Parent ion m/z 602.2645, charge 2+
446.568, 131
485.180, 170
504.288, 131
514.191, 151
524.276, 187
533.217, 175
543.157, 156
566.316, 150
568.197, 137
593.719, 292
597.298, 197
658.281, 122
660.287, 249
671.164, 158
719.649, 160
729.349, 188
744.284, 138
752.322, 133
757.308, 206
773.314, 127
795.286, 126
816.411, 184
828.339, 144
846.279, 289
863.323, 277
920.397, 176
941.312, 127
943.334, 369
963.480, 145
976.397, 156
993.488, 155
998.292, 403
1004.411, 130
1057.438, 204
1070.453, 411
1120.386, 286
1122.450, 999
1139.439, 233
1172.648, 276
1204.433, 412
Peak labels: {"y7": 863.323, "y8": 976.397, "b4": 504.288, "b6": 757.308, "b7": 828.339, "y7-NH3": 846.279}
Possible peptides:
1) NLIYDNADNK and an aluminium ion in place of three protons (+23.958 Da), position not fixed by the fragments (0.40)
Measured neutral mass: 1202.514 Da

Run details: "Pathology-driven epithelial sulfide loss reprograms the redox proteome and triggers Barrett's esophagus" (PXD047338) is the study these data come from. Taxonomy: Homo sapiens. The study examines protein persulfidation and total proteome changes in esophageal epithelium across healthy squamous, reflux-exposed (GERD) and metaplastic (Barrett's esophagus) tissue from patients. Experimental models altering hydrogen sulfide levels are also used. Sample details: material: esophageal biopsy. Proteins were digested with trypsin. Run on timsTOF Pro 2.